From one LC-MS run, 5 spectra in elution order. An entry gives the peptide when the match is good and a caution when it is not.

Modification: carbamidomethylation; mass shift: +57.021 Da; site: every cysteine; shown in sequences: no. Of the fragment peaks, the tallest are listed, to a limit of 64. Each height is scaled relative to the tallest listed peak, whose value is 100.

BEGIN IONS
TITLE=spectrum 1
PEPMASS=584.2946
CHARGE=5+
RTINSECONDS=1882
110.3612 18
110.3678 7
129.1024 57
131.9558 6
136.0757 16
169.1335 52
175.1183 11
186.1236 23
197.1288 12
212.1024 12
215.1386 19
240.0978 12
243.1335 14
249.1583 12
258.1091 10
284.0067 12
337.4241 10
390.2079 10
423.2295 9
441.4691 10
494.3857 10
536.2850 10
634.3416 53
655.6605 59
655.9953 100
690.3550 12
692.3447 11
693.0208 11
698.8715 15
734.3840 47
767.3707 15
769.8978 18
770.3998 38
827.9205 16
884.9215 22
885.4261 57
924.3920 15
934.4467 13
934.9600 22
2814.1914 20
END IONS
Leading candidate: GKPNIGQEQPVDDAAEVPQREPEKER at M+1
Assignment confidence: 85%
Other candidates: -
Calculated monoisotopic mass: 2915.4373 Da
Matched intensity: 57%
Species: Homo sapiens
Annotated peaks:
175.1183 → y1
536.2850 → y8^2+
390.2079 → y9^3+
634.3416 → y10^2+
423.2295 → y10^3+
698.8715 → y11^2+
734.3840 → y12^2+
769.8978 → y13^2+
884.9215 → y15^2+
934.4467 → y16^2+
655.6605 → y17^3+
186.1236 → b2
690.3550 → y11-NH3^2+
258.1091 → int(DAA)
655.9953 → y17^3+ isotope
770.3998 → y13^2+ isotope
885.4261 → y15^2+ isotope

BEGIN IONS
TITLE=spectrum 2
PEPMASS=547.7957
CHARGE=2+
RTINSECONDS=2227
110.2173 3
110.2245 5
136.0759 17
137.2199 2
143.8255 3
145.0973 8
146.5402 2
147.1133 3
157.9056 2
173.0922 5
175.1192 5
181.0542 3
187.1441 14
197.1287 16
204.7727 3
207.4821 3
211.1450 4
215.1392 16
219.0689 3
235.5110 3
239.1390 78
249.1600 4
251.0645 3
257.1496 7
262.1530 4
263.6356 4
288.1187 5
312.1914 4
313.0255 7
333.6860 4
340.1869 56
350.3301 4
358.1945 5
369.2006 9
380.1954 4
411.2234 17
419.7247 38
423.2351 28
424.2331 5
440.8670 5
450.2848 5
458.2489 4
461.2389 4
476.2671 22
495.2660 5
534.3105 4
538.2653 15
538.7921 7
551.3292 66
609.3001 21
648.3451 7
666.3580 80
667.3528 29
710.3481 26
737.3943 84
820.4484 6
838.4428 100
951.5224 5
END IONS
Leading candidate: (+42.01)-TITADTFRK
Assignment confidence: 99%
Other candidates: -
Calculated monoisotopic mass: 1093.5768 Da
Matched intensity: 73%
Species: Homo sapiens
Annotated peaks:
147.1133 → y1
450.2848 → y3
551.3292 → y4
666.3580 → y5
333.6860 → y5^2+
737.3943 → y6
369.2006 → y6^2+
838.4428 → y7
419.7247 → y7^2+
951.5224 → y8
476.2671 → y8^2+
257.1496 → b2
358.1945 → b3
648.3451 → y5-H2O
239.1390 → b2-H2O
340.1869 → b3-H2O
411.2234 → b4-H2O
538.7921 → precursor-H2O^2+
145.0973 → int(TA-CO)
173.0922 → int(TA)
187.1441 → int(IT-CO)
197.1287 → int(IT-H2O)
215.1392 → int(IT)
288.1187 → int(TAD)

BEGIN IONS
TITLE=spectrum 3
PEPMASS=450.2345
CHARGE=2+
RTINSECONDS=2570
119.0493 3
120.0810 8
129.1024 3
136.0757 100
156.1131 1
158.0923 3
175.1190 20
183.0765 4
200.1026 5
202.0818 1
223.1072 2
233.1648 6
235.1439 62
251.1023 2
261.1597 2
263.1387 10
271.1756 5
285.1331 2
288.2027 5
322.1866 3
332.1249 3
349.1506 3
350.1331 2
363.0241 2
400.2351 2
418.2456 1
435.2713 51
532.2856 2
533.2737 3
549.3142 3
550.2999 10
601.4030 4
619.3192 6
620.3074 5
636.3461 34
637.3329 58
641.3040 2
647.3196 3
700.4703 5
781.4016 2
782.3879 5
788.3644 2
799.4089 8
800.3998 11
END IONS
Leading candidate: VYSN(+0.98)FLR
Assignment confidence: 99%
Other candidates: -
Calculated monoisotopic mass: 898.4549 Da
Matched intensity: 81%
Species: Homo sapiens
Annotated peaks:
175.1190 → y1
288.2027 → y2
435.2713 → y3
550.2999 → y4
637.3329 → y5
800.3998 → y6
263.1387 → b2
158.0923 → y1-NH3
271.1756 → y2-NH3
418.2456 → y3-NH3
532.2856 → y4-H2O
533.2737 → y4-NH3
619.3192 → y5-H2O
620.3074 → y5-NH3
782.3879 → y6-H2O
235.1439 → a2
223.1072 → int(YS-CO)
233.1648 → int(FL-CO)
251.1023 → int(YS)
261.1597 → int(FL)
332.1249 → int(SN(+0.98)F-H2O)
350.1331 → int(SN(+0.98)F)
120.0810 → F immonium
136.0757 → Y immonium

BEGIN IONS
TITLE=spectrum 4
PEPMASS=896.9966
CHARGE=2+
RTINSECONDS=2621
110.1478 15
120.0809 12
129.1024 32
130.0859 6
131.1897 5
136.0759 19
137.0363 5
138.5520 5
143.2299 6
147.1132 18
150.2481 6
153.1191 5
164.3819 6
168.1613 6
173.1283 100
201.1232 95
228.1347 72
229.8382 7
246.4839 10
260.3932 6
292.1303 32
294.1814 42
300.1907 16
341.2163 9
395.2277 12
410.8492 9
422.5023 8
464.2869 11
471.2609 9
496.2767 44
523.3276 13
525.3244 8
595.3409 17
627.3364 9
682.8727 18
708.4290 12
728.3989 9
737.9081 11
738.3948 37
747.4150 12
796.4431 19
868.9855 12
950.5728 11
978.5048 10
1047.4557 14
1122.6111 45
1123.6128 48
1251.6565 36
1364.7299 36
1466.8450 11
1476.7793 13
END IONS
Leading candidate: TVVQLEGDNKLVTTFK at M+1
Assignment confidence: 90%
Other candidates: -
Calculated monoisotopic mass: 1790.9778 Da
Matched intensity: 74%
Species: Homo sapiens
Annotated peaks:
147.1132 → y1
294.1814 → y2
395.2277 → y3
496.2767 → y4
595.3409 → y5
708.4290 → y6
950.5728 → y8
1122.6111 → y10
1251.6565 → y11
1364.7299 → y12
682.8727 → y12^2+
796.4431 → y14^2+
201.1232 → b2
300.1907 → b3
129.1024 → y1-H2O
130.0859 → y1-NH3
737.9081 → y13-H2O^2+
738.3948 → y13-NH3^2+
523.3276 → b5-H2O
173.1283 → a2
228.1347 → int(VQ)
341.2163 → int(VQL)
120.0809 → F immonium
1123.6128 → y10 isotope

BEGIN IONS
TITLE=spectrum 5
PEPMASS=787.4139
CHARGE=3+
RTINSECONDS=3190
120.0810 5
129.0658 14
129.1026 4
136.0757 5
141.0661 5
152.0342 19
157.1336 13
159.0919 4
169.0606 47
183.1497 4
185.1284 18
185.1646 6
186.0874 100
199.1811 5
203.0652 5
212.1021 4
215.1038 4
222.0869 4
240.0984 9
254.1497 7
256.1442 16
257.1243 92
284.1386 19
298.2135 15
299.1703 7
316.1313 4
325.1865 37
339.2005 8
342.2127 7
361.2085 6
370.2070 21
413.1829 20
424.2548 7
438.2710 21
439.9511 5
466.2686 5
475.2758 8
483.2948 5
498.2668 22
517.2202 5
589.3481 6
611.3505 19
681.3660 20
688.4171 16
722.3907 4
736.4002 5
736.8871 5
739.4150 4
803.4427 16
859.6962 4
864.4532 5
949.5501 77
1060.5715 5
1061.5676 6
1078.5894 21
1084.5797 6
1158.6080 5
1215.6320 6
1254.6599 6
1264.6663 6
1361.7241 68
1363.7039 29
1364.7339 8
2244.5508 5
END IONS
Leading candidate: GQALLVN(+0.98)SSQPWEPLQLHVDK
Assignment confidence: 70%
Other candidates: GQALLVNSSQ(+0.98)PWEPLQLHVDK (25%)
Species: Homo sapiens
Annotated peaks (best match):
361.2085 → y3
498.2668 → y4
611.3505 → y5
739.4150 → y6
949.5501 → y8
475.2758 → y8^2+
1078.5894 → y9
1264.6663 → y10
1361.7241 → y11
681.3660 → y11^2+
186.0874 → b2
257.1243 → b3
370.2070 → b4
483.2948 → b5
129.1026 → y1-H2O
722.3907 → y6-NH3
1060.5715 → y9-H2O
1061.5676 → y9-NH3
736.8871 → y12-NH3^2+
169.0606 → b2-NH3
240.0984 → b3-NH3
466.2686 → b5-NH3
342.2127 → a4
157.1336 → int(AL-CO)
185.1284 → int(AL)
203.0652 → int(N(+0.98)S)
215.1038 → int(VN(+0.98))
256.1442 → int(PW-CO)
284.1386 → int(PW)
298.2135 → int(ALL)
316.1313 → int(WE)
339.2005 → int(PLQ)
413.1829 → int(PWE)
589.3481 → int(PLQLH)
688.4171 → int(PLQLHV)
159.0919 → W immonium

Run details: Sample species: Homo sapiens. Peptides were generated by digestion with trypsin. The peptide ions were fragmented by HCD.